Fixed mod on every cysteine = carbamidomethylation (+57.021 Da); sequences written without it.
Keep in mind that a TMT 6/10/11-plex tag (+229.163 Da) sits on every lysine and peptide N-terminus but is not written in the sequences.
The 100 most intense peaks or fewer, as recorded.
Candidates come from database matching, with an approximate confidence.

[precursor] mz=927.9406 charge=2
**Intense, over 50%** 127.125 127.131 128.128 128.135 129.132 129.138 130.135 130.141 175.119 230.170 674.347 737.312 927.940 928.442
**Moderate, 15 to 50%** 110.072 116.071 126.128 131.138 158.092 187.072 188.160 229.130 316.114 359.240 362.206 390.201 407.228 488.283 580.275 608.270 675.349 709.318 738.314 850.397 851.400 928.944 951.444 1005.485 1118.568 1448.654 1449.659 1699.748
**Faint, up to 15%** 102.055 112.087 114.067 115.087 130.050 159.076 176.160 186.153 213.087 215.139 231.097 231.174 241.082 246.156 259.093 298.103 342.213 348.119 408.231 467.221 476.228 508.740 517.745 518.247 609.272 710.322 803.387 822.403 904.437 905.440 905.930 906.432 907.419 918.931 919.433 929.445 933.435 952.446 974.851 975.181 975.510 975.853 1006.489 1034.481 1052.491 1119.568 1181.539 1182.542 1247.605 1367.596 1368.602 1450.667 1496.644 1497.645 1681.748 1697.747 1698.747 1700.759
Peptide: CW(+31.99)ELTTEGEEIAR
Reliability: probable, 90%
Mods: dioxidation on W2 | Precursor mass error: -0.1 ppm | Matched intensity: 87% | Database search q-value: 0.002 | Stretches of unproven order: G8-E9
Assigned peaks:
102.06 E immonium
112.09 R-NH3 immonium
126.13 tag reporter
127.13 tag reporter
127.13 tag reporter
128.13 tag reporter
128.14 tag reporter
129.13 tag reporter
129.14 tag reporter
130.14 tag reporter
130.14 tag reporter
131.14 tag reporter
158.09 y1-NH3
159.08 int(EG-CO)
175.12 y1
187.07 int(EG)
213.09 int(TE-H2O)
215.14 int(LT)
229.13 y2-NH3
230.17 intact tag
231.10 int(TE)
231.17 intact tag M+1
241.08 int(EE-H2O)
246.16 y2
259.09 int(EE)
298.10 int(EGE-H2O)
316.11 int(EGE)
342.21 y3-NH3
348.12 int(W(+31.99)E)
359.24 y3
362.21 a1
390.20 b1
488.28 y4
580.28 a2
608.27 b2
609.27 b2 M+1
674.35 y6
675.35 y6 M+1
709.32 a3
710.32 a3 M+1
737.31 b3
738.31 b3 M+1
803.39 y7
822.40 a4
850.40 b4
851.40 b4 M+1
904.44 y8
905.44 y8 M+1
918.93 prec-H2O^2+
919.43 prec-H2O^2+ M+1
927.94 prec^2+
928.44 prec^2+ M+1
928.94 prec^2+ M+2
929.45 prec^2+ M+3
933.44 b5-H2O
951.44 b5
952.45 b5 M+1
1005.49 y9
1006.49 y9 M+1
1034.48 b6-H2O
1052.49 b6
1118.57 y10
1119.57 y10 M+1
1181.54 b7
1182.54 b7 M+1
1247.61 y11
1367.60 b9
1368.60 b9 M+1
1448.65 y12-NH3
1449.66 y12-NH3 M+1
1450.67 y12-NH3 M+2
1496.64 b10
1497.65 b10 M+1

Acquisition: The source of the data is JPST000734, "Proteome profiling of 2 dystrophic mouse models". Origin (species): Mus musculus. Sample details: strain: C57BL/6 background; material: tibialis anterior muscle; health: mixed: healthy and Duchenne muscular dystrophy models; time: 16 weeks of age; multiplexed genotypes: wild type, mdx, mdx52 (3 mice each); fraction: IEF fraction 23. Enzyme: trypsin. The fragmentation method was HCD, and the measurements were made on Q Exactive.